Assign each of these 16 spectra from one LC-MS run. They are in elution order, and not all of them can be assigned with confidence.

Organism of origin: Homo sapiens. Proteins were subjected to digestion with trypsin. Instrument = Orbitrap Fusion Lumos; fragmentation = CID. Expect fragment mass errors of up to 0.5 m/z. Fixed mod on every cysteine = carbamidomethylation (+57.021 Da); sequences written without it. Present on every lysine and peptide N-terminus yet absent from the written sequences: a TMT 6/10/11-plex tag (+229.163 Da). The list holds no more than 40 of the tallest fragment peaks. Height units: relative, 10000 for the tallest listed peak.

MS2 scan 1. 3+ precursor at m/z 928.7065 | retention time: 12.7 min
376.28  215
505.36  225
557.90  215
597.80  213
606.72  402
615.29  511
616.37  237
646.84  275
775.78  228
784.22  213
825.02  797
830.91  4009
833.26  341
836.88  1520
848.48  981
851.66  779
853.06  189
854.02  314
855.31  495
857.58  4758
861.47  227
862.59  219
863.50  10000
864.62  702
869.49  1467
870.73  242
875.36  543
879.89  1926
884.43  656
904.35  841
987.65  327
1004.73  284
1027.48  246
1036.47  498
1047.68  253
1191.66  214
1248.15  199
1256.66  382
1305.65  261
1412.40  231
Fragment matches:
  869.49 y_7
  615.29 y_5
  1036.47 b_16-H3PO4 2+
  1256.66 b_20-H3PO4 2+
  646.84 b_8 2+
  1305.65 b_20 2+
  775.78 b_10 2+
  597.80 b_8-H3PO4 2+
  784.22 b_11-H3PO4 2+
Ranked matches:
* RTEARS[+79.9663]S[+79.9663]DEENGPPSS[+79.9663]PDLDR | 50%
* RT[+79.9663]EARS[+79.9663]SDEENGPPSS[+79.9663]PDLDR | 10%
* RT[+79.9663]EARSS[+79.9663]DEENGPPSS[+79.9663]PDLDR | 10%
* RTEARS[+79.9663]S[+79.9663]DEENGPPS[+79.9663]SPDLDR | 5%
* something else | 25%
Too few site-determining ions to place the modification firmly.

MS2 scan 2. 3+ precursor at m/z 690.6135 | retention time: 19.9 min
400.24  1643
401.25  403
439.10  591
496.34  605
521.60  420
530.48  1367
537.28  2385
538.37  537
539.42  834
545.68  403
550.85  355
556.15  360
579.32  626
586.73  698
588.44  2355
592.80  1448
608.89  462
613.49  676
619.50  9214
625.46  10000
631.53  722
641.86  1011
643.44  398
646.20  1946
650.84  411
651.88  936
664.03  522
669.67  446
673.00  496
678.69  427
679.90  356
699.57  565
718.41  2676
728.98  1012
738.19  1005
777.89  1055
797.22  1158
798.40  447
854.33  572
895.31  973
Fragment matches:
  718.41 y_12 2+
  537.28 b_3-H3PO4
  588.44 y_10 2+
  400.24 y_3
  797.22 b_5-H3PO4
  895.31 b_5
  496.34 y_8 2+
  854.33 y_7
  538.37 b_3-H3PO4 iso1
  608.89 b_8 2+
  798.40 b_5-H3PO4 iso1
  401.25 y_3 iso1
  556.15 y_5-H3PO4
Ranked matches:
* S[+79.9663]AS[+79.9663]PYPSHSLSS[+79.9663]PQR | 80%
* S[+79.9663]AS[+79.9663]PYPSHSLS[+79.9663]SPQR | 10%
* S[+79.9663]AS[+79.9663]PYPSHS[+79.9663]LSSPQR | 5%
Too few site-determining ions to place the modification firmly.
Protein match: Zinc finger CCCH domain-containing protein 13 (ZC3H13, Q5T200)

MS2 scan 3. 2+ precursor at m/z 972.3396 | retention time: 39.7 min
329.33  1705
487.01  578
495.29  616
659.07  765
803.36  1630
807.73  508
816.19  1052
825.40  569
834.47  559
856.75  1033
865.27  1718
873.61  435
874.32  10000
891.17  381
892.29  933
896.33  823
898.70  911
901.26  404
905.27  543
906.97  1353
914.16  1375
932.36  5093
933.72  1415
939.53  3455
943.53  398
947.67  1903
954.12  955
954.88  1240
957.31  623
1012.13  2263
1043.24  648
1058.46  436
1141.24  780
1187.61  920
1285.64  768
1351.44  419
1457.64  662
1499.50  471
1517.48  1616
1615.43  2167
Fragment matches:
  932.36 b_6
  1012.13 y_9
  1615.43 y_14
  329.33 b_1
  803.36 b_5
  1517.48 y_14-H3PO4
  914.16 y_9-H3PO4
  954.88 y_8
  1187.61 b_9-H3PO4
  1141.24 y_10
  1285.64 b_9
  659.07 y_6
  1457.64 b_11
  1043.24 y_10-H3PO4
  495.29 b_3-H3PO4
  487.01 y_4
  834.47 b_6-H3PO4
  1058.46 b_8-H3PO4
  1351.44 y_12
Ranked matches:
* VPS[+79.9663]PLEGS[+79.9663]EGDGDT[+79.9663]D | 98%
Matched intensity: 45%
Protein match: Pseudouridylate synthase 1 homolog (PUS1, Q9Y606)
Order not fixed by the main ion series: P2-S3, P4-L5, S8-E9, G10-D11, G12-D15

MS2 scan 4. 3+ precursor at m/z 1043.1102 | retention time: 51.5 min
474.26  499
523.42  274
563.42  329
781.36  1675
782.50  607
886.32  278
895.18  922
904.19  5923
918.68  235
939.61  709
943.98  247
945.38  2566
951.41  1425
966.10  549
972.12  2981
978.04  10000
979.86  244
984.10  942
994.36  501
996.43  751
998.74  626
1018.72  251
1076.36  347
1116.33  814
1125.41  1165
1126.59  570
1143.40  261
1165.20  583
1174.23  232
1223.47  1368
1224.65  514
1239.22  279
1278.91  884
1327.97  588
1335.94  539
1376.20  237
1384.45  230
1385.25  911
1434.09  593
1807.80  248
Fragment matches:
  945.38 b_5-H2O or b_15-H3PO4 2+
  781.36 y_7
  1223.47 b_7-H2O
  1125.41 b_19-H3PO4 2+
  895.18 y_19-H3PO4 2+ or y_18 2+
  1278.91 b_22-H3PO4 2+ or y_24-H3PO4 2+
  939.61 y_9
  782.50 y_7 iso1
  1165.20 b_19-H2O 2+
  966.10 b_14 2+
  1224.65 b_7-H2O iso1
  994.36 b_15 2+
  474.26 y_4
  1143.40 b_7-H3PO4
  943.98 y_19 2+
  1376.20 b_23 2+
  1384.45 b_24-H3PO4 2+
Ranked matches:
* SRS[+79.9663]RS[+79.9663]PT[+79.9663]PPSS[+79.9663]AGLGSNSAPPIPDSR | 10%
* S[+79.9663]RSRS[+79.9663]PT[+79.9663]PPSS[+79.9663]AGLGSNSAPPIPDSR | 10%
* SRS[+79.9663]RS[+79.9663]PT[+79.9663]PPS[+79.9663]SAGLGSNSAPPIPDSR | 10%
* S[+79.9663]RSRS[+79.9663]PT[+79.9663]PPS[+79.9663]SAGLGSNSAPPIPDSR | 10%
* something else | 60%
Too few site-determining ions to place the modification firmly.

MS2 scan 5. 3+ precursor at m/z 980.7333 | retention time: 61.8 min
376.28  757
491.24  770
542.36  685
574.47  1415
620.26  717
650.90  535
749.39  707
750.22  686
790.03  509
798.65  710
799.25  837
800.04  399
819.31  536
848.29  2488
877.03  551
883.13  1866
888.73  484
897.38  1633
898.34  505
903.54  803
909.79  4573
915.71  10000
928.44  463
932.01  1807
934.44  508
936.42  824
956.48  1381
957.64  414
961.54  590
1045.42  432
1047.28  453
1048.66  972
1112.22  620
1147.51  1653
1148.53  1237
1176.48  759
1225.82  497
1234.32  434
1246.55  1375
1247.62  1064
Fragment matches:
  1147.51 b_8
  897.38 y_12 2+
  574.47 b_8 2+
  1246.55 b_9
  1148.53 b_8 iso1
  1247.62 b_9 iso1
  1048.66 b_7
  799.25 y_11-H3PO4 2+
  491.24 y_2
  1176.48 b_18-H3PO4 2+
  376.28 y_1
  620.26 y_3
  749.39 y_4
  542.36 b_3
  819.31 b_5
  650.90 y_9-H3PO4 2+
  934.44 b_6
  1045.42 y_6
Ranked matches:
* NVVNYDNVVDT[+79.9663]GS[+79.9663]ET[+79.9663]DEEDK | 90%
Matched intensity: 35%
Protein match: Zinc finger E-box-binding homeobox 2 (ZEB2, O60315)
Order not fixed by the main ion series: N1-V3, N4-Y5, D10-E14, T15-D16

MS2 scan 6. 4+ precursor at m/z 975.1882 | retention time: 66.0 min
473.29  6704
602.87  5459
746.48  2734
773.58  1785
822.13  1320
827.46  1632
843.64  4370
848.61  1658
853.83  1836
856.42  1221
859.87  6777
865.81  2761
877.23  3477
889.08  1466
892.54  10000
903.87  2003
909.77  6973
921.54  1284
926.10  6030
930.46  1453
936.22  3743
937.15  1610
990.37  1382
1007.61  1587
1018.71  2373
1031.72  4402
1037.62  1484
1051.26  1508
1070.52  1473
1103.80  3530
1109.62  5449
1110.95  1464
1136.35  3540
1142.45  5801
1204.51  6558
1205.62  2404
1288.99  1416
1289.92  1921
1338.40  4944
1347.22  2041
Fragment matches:
  473.29 y_2
  1204.51 y_9
  1142.45 b_27 3+
  602.87 y_9 2+
  1109.62 b_27-H3PO4 3+
  843.64 b_11-H3PO4 2+
  877.23 y_6
  746.48 y_5
  1205.62 y_9 iso1
  1018.71 b_24-H3PO4 3+ or b_14 2+
  1347.22 b_20 2+
  903.87 y_21 3+
  773.58 b_9 2+
  1007.61 b_23 3+
  1051.26 b_24 3+
  1037.62 b_25-H3PO4 3+
  1070.52 b_25 3+
  1110.95 b_16-H3PO4 2+
  990.37 b_13 2+
Ranked matches:
* EYEVDHEGKAS[+79.9663]PVGS[+79.9663]DSSSIPDDMGSEPK picked at isotope +1 | 30%
* EYEVDHEGKAS[+79.9663]PVGSDS[+79.9663]SSIPDDMGSEPK picked at isotope +1 | 20%
* EYEVDHEGKAS[+79.9663]PVGSDSS[+79.9663]SIPDDMGSEPK picked at isotope +1 | 20%
* EYEVDHEGKAS[+79.9663]PVGSDSSS[+79.9663]IPDDMGSEPK picked at isotope +1 | 15%
* something else | 15%
Too few site-determining ions to place the modification firmly.
Protein match: Zinc finger homeobox protein 4 (ZFHX4, Q86UP3)

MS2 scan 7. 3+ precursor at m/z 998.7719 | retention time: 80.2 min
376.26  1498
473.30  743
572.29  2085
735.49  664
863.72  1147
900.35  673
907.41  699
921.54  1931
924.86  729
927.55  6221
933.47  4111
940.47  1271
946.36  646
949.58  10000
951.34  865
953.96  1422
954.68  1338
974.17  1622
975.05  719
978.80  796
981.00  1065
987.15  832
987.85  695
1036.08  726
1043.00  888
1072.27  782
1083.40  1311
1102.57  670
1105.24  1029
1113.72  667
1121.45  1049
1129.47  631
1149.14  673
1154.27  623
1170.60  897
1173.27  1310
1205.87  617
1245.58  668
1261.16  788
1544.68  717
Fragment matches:
  572.29 y_3
  376.26 y_1
  1083.40 y_7
  940.47 y_14 2+
  863.72 b_13-H3PO4 2+
  1121.45 b_17 2+
  1170.60 y_8
  951.34 y_6-NH3 or b_6-NH3
  1261.16 b_20-H3PO4 2+
  1544.68 b_11
  907.41 b_14-H3PO4 2+
  735.49 y_4-H2O
Ranked matches:
* EVAT[+79.9663]EEFNSDIS[+79.9663]LSDNTT[+79.9663]PVK | 30%
* EVAT[+79.9663]EEFNS[+79.9663]DISLSDNTT[+79.9663]PVK | 20%
* EVATEEFNS[+79.9663]DIS[+79.9663]LSDNTT[+79.9663]PVK | 15%
* EVAT[+79.9663]EEFNSDISLS[+79.9663]DNTT[+79.9663]PVK | 5%
* something else | 30%
Too few site-determining ions to place the modification firmly.

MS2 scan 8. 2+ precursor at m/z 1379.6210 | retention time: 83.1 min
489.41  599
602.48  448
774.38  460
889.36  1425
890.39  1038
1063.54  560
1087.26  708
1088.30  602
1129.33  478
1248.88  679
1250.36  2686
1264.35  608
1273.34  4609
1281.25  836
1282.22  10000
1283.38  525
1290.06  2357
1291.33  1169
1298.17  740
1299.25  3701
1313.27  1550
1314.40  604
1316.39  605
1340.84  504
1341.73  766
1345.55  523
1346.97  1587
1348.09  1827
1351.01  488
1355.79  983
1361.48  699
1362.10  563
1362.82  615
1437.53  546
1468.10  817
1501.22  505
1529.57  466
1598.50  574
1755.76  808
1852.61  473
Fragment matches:
  889.36 b_6
  890.39 b_6 iso1
  489.41 y_2
  774.38 b_5
  602.48 y_3
Ranked matches:
* QSETVDQNS[+79.9663]DS[+79.9663]DEM[+15.9949]LAILK picked at isotope +1 | 75%
* something else | 25%

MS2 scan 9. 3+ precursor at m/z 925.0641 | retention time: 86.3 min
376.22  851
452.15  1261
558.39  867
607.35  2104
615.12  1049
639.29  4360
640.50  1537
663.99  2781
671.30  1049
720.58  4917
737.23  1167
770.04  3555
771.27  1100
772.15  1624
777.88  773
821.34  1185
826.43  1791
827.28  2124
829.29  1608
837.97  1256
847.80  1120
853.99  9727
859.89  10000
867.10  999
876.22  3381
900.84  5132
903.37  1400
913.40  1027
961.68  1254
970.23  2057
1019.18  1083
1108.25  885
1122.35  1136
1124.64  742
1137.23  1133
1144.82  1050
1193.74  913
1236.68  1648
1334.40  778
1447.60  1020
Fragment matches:
  720.58 b_10 2+
  639.29 b_4-H3PO4
  770.04 b_11 2+
  663.99 b_9 2+
  607.35 b_8 2+
  970.23 y_16 2+ or y_17-H3PO4 2+
  826.43 b_12 2+
  903.37 b_6-H3PO4 or y_7-NH3
  452.15 b_6-H3PO4 2+
  837.97 y_15-H3PO4 2+
  821.34 b_13-H3PO4 2+
  737.23 b_4
  1122.35 y_9
  1019.18 y_17 2+
  615.12 b_9-H3PO4 2+
  671.30 b_10-H3PO4 2+
  1447.60 y_12
  558.39 b_8-H3PO4 2+
  1334.40 y_11
  777.88 b_12-H3PO4 2+
Ranked matches:
* GRLT[+79.9663]PS[+79.9663]PDIIVLSDNEAS[+79.9663]S[+79.9663]PR | 45%
* GRLT[+79.9663]PS[+79.9663]PDIIVLS[+79.9663]DNEASS[+79.9663]PR | 35%
* GRLT[+79.9663]PS[+79.9663]PDIIVLS[+79.9663]DNEAS[+79.9663]SPR | 10%
Too few site-determining ions to place the modification firmly.
Protein match: Transcriptional repressor p66-beta (GATAD2B, Q8WXI9)

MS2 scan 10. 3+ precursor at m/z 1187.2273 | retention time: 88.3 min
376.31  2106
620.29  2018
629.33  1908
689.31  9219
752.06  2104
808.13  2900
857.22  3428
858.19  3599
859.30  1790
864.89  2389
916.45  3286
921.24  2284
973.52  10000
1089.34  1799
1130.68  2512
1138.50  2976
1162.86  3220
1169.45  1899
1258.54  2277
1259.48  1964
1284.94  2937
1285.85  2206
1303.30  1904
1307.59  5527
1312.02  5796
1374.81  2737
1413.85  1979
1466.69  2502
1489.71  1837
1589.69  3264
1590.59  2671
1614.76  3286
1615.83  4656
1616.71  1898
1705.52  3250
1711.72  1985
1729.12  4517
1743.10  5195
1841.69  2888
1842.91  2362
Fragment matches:
  973.52 y_6
  916.45 y_14 2+
  1614.76 b_13
  1589.69 y_12
  1284.94 b_22-H2O 2+
  808.13 b_13 2+
  1590.59 y_12 iso1
  864.89 b_14 2+
  921.24 b_15 2+
  1258.54 b_10
  376.31 y_1
  620.29 y_3
  1259.48 b_10 iso1
  629.33 b_4
  1169.45 y_8-H2O
Ranked matches:
* SQALGNQNSENEILLEGDDDTLSS[+79.9663]VDEK picked at isotope +1 | 25%
* SQALGNQNSENEILLEGDDDTLS[+79.9663]SVDEK picked at isotope +1 | 20%
* SQALGNQN[+0.9840]SENEILLEGDDDTLSS[+79.9663]VDEK | 20%
* SQALGN[+0.9840]QNSENEILLEGDDDTLSS[+79.9663]VDEK | 15%
* something else | 20%

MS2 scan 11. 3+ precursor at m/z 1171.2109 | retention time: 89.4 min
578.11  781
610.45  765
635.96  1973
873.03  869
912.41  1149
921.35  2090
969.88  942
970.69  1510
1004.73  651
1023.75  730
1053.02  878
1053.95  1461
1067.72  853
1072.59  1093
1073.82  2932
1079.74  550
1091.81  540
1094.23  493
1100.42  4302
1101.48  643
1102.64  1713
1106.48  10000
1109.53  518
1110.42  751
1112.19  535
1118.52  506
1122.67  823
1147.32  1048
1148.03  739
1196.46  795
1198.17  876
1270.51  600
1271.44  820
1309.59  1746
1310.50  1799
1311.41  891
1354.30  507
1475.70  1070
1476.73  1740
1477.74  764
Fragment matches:
  921.35 y_14 2+ or y_15-H3PO4 2+
  635.96 y_9 2+
  1310.50 b_9 iso1
  1309.59 b_9
  1053.95 y_16 2+
  912.41 y_14-H2O 2+
  1072.59 b_17-H3PO4 2+
  1475.70 b_11-H3PO4
  969.88 y_15 2+
  1053.02 y_17-H3PO4 2+
  873.03 y_13 2+
  1196.46 b_8
  610.45 y_3
  1004.73 y_16-H3PO4 2+
  1270.51 y_9
  1109.53 y_18-H3PO4 2+
Ranked matches:
* EVHDELEDLPS[+79.9663]PPPPLS[+79.9663]PPPTTS[+79.9663]PHK | 75%
* EVHDELEDLPS[+79.9663]PPPPLS[+79.9663]PPPT[+79.9663]TSPHK | 5%
* EVHDELEDLPS[+79.9663]PPPPLS[+79.9663]PPPTT[+79.9663]SPHK | 5%
Too few site-determining ions to place the modification firmly.
Protein match: Gephyrin (GPHN, Q9NQX3)

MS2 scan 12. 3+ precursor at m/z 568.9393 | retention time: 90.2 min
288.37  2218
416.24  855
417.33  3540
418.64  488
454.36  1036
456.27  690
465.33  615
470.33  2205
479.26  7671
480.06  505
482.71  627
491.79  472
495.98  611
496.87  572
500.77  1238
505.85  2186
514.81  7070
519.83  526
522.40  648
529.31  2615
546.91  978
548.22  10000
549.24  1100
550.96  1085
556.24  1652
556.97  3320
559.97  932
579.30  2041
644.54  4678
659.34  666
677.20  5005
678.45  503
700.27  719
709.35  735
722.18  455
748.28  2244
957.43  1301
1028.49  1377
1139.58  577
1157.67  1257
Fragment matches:
  548.22 y_4
  479.26 b_6 2+
  514.81 b_7 2+
  677.20 y_5
  644.54 b_3 or b_9 2+
  417.33 y_3
  529.31 b_2
  748.28 y_6
  288.37 y_2
  470.33 b_6-H2O 2+
  505.85 b_7-H2O 2+
  579.30 b_8 2+
  1028.49 b_7
  957.43 b_6
  1157.67 b_8
  549.24 y_4 iso1
  416.24 b_1
  709.35 b_10 2+
  700.27 b_10-H2O 2+
  659.34 y_5-H2O
  522.40 y_9-H2O 2+
  1139.58 b_8-H2O
Ranked matches:
* WLDES[-18.0106]DAEMELR | 70%
* WLDESD[-18.0106]AEMELR | 10%
* WLDE[-18.0106]SDAEMELR | 5%
* something else | 15%
Too few site-determining ions to place the modification firmly.
Protein match: Very-long-chain (3R)-3-hydroxyacyl-CoA dehydratase 3 (HACD3, Q9P035)

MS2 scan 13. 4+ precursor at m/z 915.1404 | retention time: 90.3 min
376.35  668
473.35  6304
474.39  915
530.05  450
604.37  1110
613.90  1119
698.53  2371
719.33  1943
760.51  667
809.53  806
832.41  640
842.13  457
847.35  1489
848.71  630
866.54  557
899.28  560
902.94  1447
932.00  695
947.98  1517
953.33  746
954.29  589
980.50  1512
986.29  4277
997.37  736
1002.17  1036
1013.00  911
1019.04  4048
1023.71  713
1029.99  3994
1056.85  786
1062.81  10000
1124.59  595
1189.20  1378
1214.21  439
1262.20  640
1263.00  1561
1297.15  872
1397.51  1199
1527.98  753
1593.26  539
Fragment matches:
  1062.81 y_24 3+
  473.35 y_2
  986.29 b_14 2+
  698.53 b_10 2+
  719.33 y_4
  847.35 y_5
  902.94 b_13 2+
  1189.20 b_17 2+
  1397.51 b_21-NH3 2+ or b_21-H2O 2+
  604.37 y_3
  1002.17 b_15-H3PO4 2+
  474.39 y_2 iso1
  1297.15 b_19-H2O 2+
  376.35 y_1
  1124.59 b_16 2+
Ranked matches:
* LEDS[+79.9663]EVRSVAS[+79.9663]NQS[+79.9663]EM[+15.9949]EFSSLQDMPK | 40%
* LEDSEVRS[+79.9663]VAS[+79.9663]NQS[+79.9663]EM[+15.9949]EFSSLQDMPK | 20%
* LEDS[+79.9663]EVRSVAS[+79.9663]NQSEM[+15.9949]EFSS[+79.9663]LQDMPK | 5%
* something else | 35%
Too few site-determining ions to place the modification firmly.

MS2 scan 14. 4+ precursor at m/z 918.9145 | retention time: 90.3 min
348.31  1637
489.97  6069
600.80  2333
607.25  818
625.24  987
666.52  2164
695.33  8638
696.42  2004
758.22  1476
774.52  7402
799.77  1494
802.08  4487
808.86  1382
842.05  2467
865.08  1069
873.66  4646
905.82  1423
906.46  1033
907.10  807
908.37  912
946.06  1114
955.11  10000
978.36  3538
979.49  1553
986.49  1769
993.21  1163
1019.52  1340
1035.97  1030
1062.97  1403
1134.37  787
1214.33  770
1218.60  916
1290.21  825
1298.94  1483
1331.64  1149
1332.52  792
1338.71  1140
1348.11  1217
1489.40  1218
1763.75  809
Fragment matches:
  955.11 y_18 2+
  695.33 y_7
  774.52 b_12 2+
  489.97 y_10 2+
  978.36 y_10
  842.05 y_16 2+
  666.52 b_10 2+
  696.42 y_7 iso1
  986.49 b_16-H2O 2+
  348.31 y_7 2+
  979.49 y_10 iso1
  1298.94 b_22-H3PO4 2+
  758.22 b_5
  905.82 y_18-H3PO4 2+
  1062.97 y_20 2+
  1019.52 y_19 2+
  1489.40 b_25 2+
  1331.64 b_10
  1338.71 b_22-H2O 2+
  946.06 y_18-H2O 2+
  906.46 y_17 2+
  1218.60 b_9
  1763.75 b_14
  1332.52 b_10 iso1
Ranked matches:
* DPDSNPYSLLDTSEPEPPVDS[+79.9663]EPGEPPPASAR picked at isotope +1 | 60%
* DPDSNPYSLLDTS[+79.9663]EPEPPVDSEPGEPPPASAR picked at isotope +1 | 20%
* DPDSNPYSLLDT[+79.9663]SEPEPPVDSEPGEPPPASAR picked at isotope +1 | 5%
* something else | 15%
Too few site-determining ions to place the modification firmly.
Protein match: RNA-binding protein FXR2 (FXR2, P51116)

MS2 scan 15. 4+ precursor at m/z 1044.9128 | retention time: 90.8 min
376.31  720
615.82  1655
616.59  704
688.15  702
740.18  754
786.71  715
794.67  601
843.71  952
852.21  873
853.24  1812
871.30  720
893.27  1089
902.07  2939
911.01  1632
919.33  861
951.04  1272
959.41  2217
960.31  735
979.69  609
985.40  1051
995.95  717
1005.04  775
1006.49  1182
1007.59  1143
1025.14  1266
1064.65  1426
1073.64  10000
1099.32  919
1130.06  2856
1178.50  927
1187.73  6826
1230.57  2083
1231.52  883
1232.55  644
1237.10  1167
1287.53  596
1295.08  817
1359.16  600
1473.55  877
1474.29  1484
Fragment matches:
  1073.64 y_17 2+
  1187.73 y_19 2+
  902.07 y_5 or b_14 2+
  1130.06 y_18 2+
  959.41 b_15 2+
  1230.57 b_8
  853.24 b_5-H2O or y_13 2+
  615.82 b_8 2+
  911.01 y_14 2+
  1064.65 b_17 2+ or y_17-H2O 2+
  1025.14 y_16 2+
  1237.10 y_20 2+
  985.40 b_6
  1178.50 b_19 2+ or y_19-H2O 2+
  1099.32 b_7
  1231.52 b_8 iso1
  1473.55 y_25 2+
  852.21 b_13 2+
  919.33 y_6-H3PO4
  376.31 y_1
  871.30 b_5
  1359.16 y_22 2+
  1287.53 b_9
Ranked matches:
* FSEM[+15.9949]MNNMGGDEDVDLPEVDGADDDSQDS[+79.9663]DDEK picked at isotope +1 | 60%
* FSEMM[+15.9949]NNMGGDEDVDLPEVDGADDDSQDS[+79.9663]DDEK picked at isotope +1 | 20%
* FSEM[+15.9949]MNNMGGDEDVDLPEVDGADDDS[+79.9663]QDSDDEK picked at isotope +1 | 20%
Too few site-determining ions to place the modification firmly.
Protein match: Prostaglandin E synthase 3 (PTGES3, Q15185)

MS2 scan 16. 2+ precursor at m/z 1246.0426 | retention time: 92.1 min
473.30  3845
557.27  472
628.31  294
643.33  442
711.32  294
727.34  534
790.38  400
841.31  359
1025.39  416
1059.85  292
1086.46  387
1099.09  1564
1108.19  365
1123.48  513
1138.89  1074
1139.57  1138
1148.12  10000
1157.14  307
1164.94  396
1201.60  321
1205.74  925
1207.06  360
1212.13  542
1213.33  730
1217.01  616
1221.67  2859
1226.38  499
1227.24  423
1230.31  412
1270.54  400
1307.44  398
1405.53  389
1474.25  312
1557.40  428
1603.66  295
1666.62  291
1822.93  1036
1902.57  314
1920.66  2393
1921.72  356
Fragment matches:
  473.30 y_2
  1920.66 b_15-H3PO4
  727.34 b_5
  1123.48 b_8
  557.27 b_3
  643.33 y_4
  1025.39 b_8-H3PO4
  790.38 y_5
  1270.54 y_9-H3PO4
  1307.44 b_10-H3PO4
  1405.53 b_10
  1086.46 y_7
  841.31 b_6
  1921.72 b_15-H3PO4 iso1
  1201.60 y_8
  1603.66 b_12-H3PO4
  628.31 b_4
  1666.62 y_12-H3PO4
Ranked matches:
* VVEAVNS[+79.9663]DS[+79.9663]DS[+79.9663]EFGIPK | 98%
Matched intensity: 33%
Protein match: DNA topoisomerase 2-beta (TOP2B, Q02880)
Order not fixed by the main ion series: V1-E3, S7-D8, S11-E12, G14-I15, P16-K17